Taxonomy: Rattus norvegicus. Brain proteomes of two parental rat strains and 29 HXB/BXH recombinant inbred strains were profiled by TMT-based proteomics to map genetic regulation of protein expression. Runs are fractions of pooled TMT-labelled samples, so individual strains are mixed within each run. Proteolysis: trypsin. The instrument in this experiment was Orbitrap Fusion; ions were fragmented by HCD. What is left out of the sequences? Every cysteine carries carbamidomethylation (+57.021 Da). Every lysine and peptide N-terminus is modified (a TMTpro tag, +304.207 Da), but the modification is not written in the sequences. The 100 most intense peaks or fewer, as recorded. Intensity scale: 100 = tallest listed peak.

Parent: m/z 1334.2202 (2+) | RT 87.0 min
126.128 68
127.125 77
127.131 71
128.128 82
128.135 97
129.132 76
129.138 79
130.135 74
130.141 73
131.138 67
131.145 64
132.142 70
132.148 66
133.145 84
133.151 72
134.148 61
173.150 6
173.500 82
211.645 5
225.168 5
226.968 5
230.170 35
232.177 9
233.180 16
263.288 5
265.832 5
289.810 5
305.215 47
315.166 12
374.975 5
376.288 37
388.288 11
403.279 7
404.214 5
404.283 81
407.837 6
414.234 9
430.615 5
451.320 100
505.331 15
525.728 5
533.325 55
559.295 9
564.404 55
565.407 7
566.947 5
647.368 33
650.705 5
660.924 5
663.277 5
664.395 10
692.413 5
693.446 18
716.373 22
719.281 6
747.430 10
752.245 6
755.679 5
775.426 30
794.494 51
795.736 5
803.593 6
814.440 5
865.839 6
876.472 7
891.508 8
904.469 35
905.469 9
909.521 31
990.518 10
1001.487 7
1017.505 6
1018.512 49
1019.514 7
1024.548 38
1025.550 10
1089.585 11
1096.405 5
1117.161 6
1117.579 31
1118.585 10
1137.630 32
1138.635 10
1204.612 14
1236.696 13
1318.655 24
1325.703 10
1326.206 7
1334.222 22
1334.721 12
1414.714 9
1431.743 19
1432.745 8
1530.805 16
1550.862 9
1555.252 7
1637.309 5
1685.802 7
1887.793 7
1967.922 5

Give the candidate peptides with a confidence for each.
{"VENQENVSNLVIDDTELK": "very strong, 99%"}

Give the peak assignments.
451.320  y1
564.404  y2
693.446  y3
794.494  y4
909.521  y5
1024.548  y6
1137.630  y7
1236.696  y8
1550.862  y11
404.283  b1
533.325  b2
647.368  b3
775.426  b4
904.469  b5
1018.512  b6
1117.579  b7
1204.612  b8
1318.655  b9
1431.743  b10
1530.805  b11
891.508  y5-H2O
1001.487  b6-NH3
1414.714  b10-NH3
376.288  a1
505.331  a2
747.430  a4
876.472  a5
990.518  a6
1089.585  a7
1325.703  parent-NH3^2
1334.222  parent^2
315.166  int SNL
414.234  int VSNL
305.215  cleaved tag
126.128  reporter ion
127.125  reporter ion
127.131  reporter ion
128.128  reporter ion
128.135  reporter ion
129.132  reporter ion
129.138  reporter ion
130.135  reporter ion
130.141  reporter ion
131.138  reporter ion
131.145  reporter ion
132.142  reporter ion
132.148  reporter ion
133.145  reporter ion
133.151  reporter ion
134.148  reporter ion
565.407  y2 13C
905.469  b5 13C
1019.514  b6 13C
1025.550  y6 13C
1118.585  b7 13C
1138.635  y7 13C
1326.206  parent-NH3^2 13C
1334.721  parent^2 13C
1432.745  b10 13C

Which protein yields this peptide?
Adenylyl cyclase-associated protein 1 (Cap1, Q08163), residues 330 to 347.

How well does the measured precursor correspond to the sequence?
Error -0.1 ppm vs. calculated m/z 1334.2203.